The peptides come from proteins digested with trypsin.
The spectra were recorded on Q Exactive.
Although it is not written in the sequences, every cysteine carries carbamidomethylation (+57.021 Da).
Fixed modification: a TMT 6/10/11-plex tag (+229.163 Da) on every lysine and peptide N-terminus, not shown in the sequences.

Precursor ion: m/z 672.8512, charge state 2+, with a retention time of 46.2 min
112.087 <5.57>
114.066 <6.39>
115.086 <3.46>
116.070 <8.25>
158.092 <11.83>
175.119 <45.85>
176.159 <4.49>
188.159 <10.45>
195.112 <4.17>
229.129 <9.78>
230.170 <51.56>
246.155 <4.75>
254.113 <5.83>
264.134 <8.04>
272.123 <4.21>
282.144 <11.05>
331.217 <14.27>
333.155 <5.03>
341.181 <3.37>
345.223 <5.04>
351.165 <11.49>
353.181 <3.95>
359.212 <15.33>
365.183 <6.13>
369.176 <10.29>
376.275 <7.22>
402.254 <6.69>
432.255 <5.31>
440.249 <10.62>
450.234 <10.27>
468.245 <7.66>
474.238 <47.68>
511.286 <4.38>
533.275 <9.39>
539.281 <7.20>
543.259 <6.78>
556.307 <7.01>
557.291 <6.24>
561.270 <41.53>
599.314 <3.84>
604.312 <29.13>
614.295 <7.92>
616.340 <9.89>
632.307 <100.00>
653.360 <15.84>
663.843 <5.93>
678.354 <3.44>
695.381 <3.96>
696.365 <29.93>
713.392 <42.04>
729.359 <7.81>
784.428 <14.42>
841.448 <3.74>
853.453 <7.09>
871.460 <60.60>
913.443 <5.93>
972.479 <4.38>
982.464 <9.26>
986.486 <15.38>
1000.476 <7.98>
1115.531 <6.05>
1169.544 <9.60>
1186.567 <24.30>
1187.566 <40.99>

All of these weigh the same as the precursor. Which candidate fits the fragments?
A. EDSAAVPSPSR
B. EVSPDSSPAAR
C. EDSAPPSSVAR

Answer: C, EDSAPPSSVAR.

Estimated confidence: 99%
Fragment assignments: 112.087: imm(R-17) | 158.092: y1-17 | 175.119: y1 | 195.112: PP internal | 229.129: y2-17 | 230.170: cleaved tag | 246.155: y2 | 254.113: PSS-18 internal | 264.134: PPS-18 internal | 272.123: PSS internal | 282.144: PPS internal | 331.217: a1 | 345.223: y3 | 353.181: SAPP internal | 359.212: b1 | 369.176: PPSS internal | 432.255: y4 | 468.245: PPSSV internal | 474.238: b2 | 533.275: a3 | 539.281: PPSSVA internal | 543.259: b3-18 | 561.270: b3 | 599.314: y6-17 | 604.312: a4 | 614.295: b4-18 | 616.340: y6 | 632.307: b4 | 663.843: precursor-18^2+ | 695.381: y7-18 | 696.365: y7-17 | 713.392: y7 | 729.359: b5 | 784.428: y8 | 853.453: y9-18 | 871.460: y9 | 913.443: b7 | 972.479: a8 | 982.464: b8-18 | 986.486: y10 | 1000.476: b8